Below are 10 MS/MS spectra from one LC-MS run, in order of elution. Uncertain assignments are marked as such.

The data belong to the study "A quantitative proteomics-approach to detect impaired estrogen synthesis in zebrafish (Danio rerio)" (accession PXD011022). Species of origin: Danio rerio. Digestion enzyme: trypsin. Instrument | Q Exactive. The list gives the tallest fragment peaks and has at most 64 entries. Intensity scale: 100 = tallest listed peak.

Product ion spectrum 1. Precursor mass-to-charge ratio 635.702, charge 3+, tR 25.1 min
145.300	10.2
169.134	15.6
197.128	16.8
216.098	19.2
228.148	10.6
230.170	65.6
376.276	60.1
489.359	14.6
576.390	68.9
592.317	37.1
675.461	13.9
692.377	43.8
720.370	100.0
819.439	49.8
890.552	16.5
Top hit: (+229.16)-SSTSQVPVSQVSIK(+229.16) [secure]
Cleavages seen: 8 of 13; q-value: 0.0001
Peaks accounted for: 169.13 = internal-VP-CO, 197.13 = internal-VP, 216.10 = internal-SQ, 230.17 = whole tag, 376.28 = y1, 489.36 = y2, 576.39 = y3, 592.32 = b4, 675.46 = y4, 692.38 = a5, 720.37 = b5, 819.44 = b6, 890.55 = y6

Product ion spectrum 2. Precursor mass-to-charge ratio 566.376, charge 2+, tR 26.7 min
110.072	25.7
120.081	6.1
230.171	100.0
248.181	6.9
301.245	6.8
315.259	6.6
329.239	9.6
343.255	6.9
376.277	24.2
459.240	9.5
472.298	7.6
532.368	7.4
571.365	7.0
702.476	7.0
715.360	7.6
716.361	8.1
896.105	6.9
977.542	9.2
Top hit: (+229.16)-VTGLGVK(+229.16) [favoured]
Peaks accounted for: 230.17 = whole tag, 301.25 = a1, 329.24 = b1, 376.28 = y1, 532.37 = y3, 702.48 = y5

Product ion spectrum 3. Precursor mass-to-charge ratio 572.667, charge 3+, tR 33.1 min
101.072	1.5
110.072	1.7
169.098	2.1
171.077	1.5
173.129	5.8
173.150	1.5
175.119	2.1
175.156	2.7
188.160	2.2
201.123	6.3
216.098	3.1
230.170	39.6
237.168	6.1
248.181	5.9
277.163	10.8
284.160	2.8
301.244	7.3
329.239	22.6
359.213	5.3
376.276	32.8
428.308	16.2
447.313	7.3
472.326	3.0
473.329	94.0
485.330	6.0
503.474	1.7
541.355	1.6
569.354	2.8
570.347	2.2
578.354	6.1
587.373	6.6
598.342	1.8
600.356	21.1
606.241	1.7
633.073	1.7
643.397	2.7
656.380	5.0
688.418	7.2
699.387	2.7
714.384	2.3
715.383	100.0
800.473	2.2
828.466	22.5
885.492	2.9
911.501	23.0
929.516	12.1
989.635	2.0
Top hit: unassigned

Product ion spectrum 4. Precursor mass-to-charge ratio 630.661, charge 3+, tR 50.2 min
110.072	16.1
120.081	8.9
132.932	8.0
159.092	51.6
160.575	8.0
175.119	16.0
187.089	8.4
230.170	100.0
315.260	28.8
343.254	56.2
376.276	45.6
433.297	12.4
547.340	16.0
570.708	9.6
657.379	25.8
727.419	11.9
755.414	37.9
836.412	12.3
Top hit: (+229.16)-IPEGEWIC(+57.02)ENGK(+229.16) [secure]
Cleavages seen: 6 of 11; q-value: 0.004
Peaks accounted for: 159.09 = immonium W, 230.17 = whole tag, 315.26 = a1, 343.25 = b1, 376.28 = y1, 433.30 = y2, 547.34 = y3, 727.42 = a5, 755.41 = b5, 836.41 = y5

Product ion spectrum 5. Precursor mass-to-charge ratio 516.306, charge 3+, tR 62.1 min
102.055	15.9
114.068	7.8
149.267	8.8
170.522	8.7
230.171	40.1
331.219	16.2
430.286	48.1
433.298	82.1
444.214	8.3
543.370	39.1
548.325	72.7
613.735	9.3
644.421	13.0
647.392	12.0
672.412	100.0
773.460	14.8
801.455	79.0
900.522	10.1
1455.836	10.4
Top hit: (+229.16)-TVIEEVVDGK(+229.16) [secure]
Cleavages seen: 8 of 9; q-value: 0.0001
Peaks accounted for: 102.06 = immonium E, 230.17 = whole tag, 331.22 = b1, 430.29 = b2, 433.30 = y2, 543.37 = b3, 548.33 = y3, 644.42 = a4, 647.39 = y4, 672.41 = b4, 773.46 = a5, 801.46 = b5, 900.52 = b6

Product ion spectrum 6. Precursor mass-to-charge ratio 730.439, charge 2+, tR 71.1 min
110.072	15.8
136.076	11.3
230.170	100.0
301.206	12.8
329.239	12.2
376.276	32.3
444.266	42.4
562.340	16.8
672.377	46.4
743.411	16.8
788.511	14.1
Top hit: (+229.16)-VDLDILGEK(+229.16) [probable]
Cleavages seen: 5 of 8; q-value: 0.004
Peaks accounted for: 230.17 = whole tag, 329.24 = b1, 376.28 = y1, 444.27 = b2, 562.34 = y3, 672.38 = b4, 788.51 = y5

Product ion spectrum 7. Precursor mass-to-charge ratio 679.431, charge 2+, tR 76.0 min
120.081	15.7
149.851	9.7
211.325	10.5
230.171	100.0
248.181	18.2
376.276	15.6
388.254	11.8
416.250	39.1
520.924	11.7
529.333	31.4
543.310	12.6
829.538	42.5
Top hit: (+229.16)-WLPSGVLK(+229.16) [probable]
Cleavages seen: 3 of 7; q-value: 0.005
Peaks accounted for: 230.17 = whole tag, 376.28 = y1, 388.25 = a1, 416.25 = b1, 529.33 = b2, 829.54 = y6

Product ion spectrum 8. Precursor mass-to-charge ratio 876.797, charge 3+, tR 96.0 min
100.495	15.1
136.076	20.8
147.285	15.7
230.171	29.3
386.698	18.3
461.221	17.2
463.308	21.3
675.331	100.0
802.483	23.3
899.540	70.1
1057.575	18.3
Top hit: (+229.16)-C(+57.02)LGDPLLENPPYMPPLESK(+229.16) [uncertain]
Peaks accounted for: 136.08 = immonium Y, 230.17 = whole tag, 463.31 = y2, 675.33 = b4, 802.48 = y5, 899.54 = y6

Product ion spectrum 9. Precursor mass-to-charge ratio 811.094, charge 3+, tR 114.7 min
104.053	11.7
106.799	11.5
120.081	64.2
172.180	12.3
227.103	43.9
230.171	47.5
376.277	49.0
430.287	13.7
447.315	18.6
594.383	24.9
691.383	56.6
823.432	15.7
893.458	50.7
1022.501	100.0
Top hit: (+229.16)-SLSSSMAEPEFLLTDFAK(+229.16) [probable]
Cleavages seen: 7 of 17; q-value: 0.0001
Peaks accounted for: 104.05 = immonium M, 120.08 = immonium F, 227.10 = internal-EP, 230.17 = whole tag, 376.28 = y1, 430.29 = b2, 447.32 = y2, 594.38 = y3, 691.38 = b5, 893.46 = b7, 1022.50 = b8

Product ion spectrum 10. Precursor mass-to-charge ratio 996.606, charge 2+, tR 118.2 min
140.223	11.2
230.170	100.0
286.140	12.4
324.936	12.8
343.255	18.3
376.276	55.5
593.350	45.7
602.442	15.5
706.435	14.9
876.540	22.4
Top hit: (+229.16)-ISYLLGLNSAELLK(+229.16) [probable]
Cleavages seen: 6 of 13; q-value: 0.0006
Peaks accounted for: 230.17 = whole tag, 343.26 = b1, 376.28 = y1, 593.35 = b3, 602.44 = y3, 706.44 = b4, 876.54 = b6